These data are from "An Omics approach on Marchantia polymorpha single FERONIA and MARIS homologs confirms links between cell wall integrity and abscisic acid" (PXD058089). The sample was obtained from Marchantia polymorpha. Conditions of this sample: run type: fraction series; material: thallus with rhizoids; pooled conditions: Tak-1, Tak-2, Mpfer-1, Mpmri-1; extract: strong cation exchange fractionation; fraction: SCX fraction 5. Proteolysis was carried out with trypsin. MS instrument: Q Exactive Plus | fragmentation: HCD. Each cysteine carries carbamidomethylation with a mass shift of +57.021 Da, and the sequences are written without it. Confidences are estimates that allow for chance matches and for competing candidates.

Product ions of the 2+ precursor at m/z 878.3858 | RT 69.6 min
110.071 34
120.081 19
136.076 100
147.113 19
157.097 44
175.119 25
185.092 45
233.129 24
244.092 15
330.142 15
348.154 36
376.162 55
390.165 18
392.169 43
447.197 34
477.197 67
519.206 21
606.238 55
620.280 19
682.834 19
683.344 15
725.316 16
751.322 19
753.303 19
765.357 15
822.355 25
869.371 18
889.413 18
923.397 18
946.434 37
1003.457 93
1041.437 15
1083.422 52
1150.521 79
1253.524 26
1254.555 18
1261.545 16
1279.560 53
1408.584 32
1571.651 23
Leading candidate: SPYEEFGGGANTVAHGY
Estimated confidence: 99%
Modifications: none | Molecular formula: C78H106N20O27 | Monoisotopic mass: 1754.7536 Da | Precursor error: +1.9 ppm | Cleavages seen: 9 of 16 | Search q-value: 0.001 | Source protein: Uncharacterized protein (AXG93_3102s1480, A0A176W9S1) | Precursor neutral mass: 1754.757 Da | Termini: one end was not made by the enzyme | Residues whose order the peaks leave open: S1-P2, G9-V13, H15-Y17
Peak labels:
m/z 376.162: y3
m/z 447.197: y4
m/z 889.413: y9
m/z 946.434: y10
m/z 1003.457: y11
m/z 1150.521: y12
m/z 1279.560: y13
m/z 185.092: b2
m/z 348.154: b3
m/z 477.197: b4
m/z 606.238: b5
m/z 753.303: b6
m/z 1261.545: y13-H2O
m/z 330.142: b3-H2O
m/z 157.097: a2
m/z 725.316: a6
m/z 869.371: prec-H2O++
m/z 390.165: internal PYE
m/z 519.206: internal PYEE
m/z 110.071: immonium H
m/z 120.081: immonium F
m/z 136.076: immonium Y